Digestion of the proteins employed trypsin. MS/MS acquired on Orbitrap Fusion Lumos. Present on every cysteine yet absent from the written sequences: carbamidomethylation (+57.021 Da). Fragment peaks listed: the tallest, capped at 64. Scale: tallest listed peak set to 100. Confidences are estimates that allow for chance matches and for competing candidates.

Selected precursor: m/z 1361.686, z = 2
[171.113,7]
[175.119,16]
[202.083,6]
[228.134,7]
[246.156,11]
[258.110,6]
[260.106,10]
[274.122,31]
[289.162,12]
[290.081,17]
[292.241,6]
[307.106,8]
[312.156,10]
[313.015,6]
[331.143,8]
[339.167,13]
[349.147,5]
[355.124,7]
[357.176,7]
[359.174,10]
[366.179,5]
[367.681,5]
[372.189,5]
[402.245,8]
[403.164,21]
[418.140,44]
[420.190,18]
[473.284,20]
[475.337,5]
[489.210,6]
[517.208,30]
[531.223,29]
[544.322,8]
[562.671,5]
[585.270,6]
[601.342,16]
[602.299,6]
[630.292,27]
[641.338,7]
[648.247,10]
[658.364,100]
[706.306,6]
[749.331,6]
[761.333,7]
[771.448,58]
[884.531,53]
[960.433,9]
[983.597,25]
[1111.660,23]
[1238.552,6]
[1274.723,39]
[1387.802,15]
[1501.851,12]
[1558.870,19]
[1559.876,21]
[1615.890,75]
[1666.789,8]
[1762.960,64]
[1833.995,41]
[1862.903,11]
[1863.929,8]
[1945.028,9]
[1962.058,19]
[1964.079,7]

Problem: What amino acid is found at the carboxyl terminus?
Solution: Arginine (R)

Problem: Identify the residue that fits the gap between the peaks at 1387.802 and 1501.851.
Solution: The two peaks differ by 114.049; this matches asparagine (N), residue mass 114.043.

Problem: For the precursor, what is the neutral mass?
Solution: Evaluating 2 × (m/z − 1.00728) gives 2721.357 Da.

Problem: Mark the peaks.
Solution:
658.364  y7
1615.890  y16
1762.960  y17
771.448  y8
884.531  y9
418.140  int(CEQ)
1833.995  y18
1274.723  y12
274.122  b2
517.208  int(CEQV)
531.223  b4
630.292  b5
983.597  y10
1111.660  y11
403.164  b3
1559.876  y15+i
473.284  y4
1558.870  y15
1962.058  y19
290.081  int(CE)
175.119  y1
601.342  y6
1387.802  y13
339.167  int(EQV-H2O)
1501.851  y14
289.162  y2
359.174  int(QVM)
260.106  int(MQ)
960.433  b8
1945.028  y19-NH3
544.322  y5
331.143  int(MQA)
402.245  y3
171.113  int(IG)
641.338  y7-NH3
761.333  b6
357.176  int(EQV)
228.134  int(QV)
602.299  a5
258.110  int(EQ)

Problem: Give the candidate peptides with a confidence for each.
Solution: {"ICEQVMQAFGGNIYQVIIGGAALNR": "90%"}

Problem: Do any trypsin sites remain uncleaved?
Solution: Zero.

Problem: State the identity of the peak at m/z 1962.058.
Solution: The peak at m/z 1962.058 is y19: the last 19 residues (QAFGGNIYQVIIGGAALNR), charge 1+.